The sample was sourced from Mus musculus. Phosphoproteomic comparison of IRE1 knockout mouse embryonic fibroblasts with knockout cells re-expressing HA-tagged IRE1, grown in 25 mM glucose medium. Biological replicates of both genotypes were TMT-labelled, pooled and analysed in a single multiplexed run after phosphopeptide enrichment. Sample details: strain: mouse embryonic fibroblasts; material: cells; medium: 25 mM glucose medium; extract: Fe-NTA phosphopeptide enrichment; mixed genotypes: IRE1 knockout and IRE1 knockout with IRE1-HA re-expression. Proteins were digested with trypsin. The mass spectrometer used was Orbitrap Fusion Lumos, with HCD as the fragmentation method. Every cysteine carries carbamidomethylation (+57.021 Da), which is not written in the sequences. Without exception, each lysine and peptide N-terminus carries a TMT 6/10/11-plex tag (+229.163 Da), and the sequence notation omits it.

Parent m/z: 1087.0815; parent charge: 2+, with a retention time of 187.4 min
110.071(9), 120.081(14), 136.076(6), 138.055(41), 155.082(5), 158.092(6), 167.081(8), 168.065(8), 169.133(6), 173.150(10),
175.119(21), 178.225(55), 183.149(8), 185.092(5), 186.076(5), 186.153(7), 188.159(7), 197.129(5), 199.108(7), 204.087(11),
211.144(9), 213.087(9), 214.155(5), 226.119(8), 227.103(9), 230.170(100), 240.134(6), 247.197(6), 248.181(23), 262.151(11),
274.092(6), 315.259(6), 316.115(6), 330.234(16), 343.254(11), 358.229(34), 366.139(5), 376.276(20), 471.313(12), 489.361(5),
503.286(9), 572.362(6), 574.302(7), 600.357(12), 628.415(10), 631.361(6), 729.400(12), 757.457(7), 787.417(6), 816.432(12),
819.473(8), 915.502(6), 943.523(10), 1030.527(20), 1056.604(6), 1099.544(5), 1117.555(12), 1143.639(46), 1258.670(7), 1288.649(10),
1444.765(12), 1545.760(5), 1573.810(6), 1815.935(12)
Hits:
1) QLEESVDSLGEELVQLR 99%
PTMs: only the fixed ones
Calculated monoisotopic mass: 2172.1477 Da
Mass error: +0.4 ppm
Backbone bonds with an ion: 12 of 16
Source protein: Kinesin-1 heavy chain (Kif5b, Q61768)
Precursor neutral mass: 2172.148 Da
Order taken from the database: G10-E11, L13-L16
Matched peaks: y1-NH3 at 158.092, y1 at 175.119, whole tag at 230.170, internal GEE at 316.115, a1 at 330.234, b1 at 358.229, b2 at 471.313, a3 at 572.362, b3 at 600.357, y5 at 628.415, b4 at 729.400, y6 at 757.457, b5 at 816.432, b6 at 915.502, y8 at 943.523, b7 at 1030.527, y9 at 1056.604, b8-H2O at 1099.544, b8 at 1117.555, y10 at 1143.639, y11 at 1258.670, y13 at 1444.765, b12 at 1545.760, y14 at 1573.810, y16 at 1815.935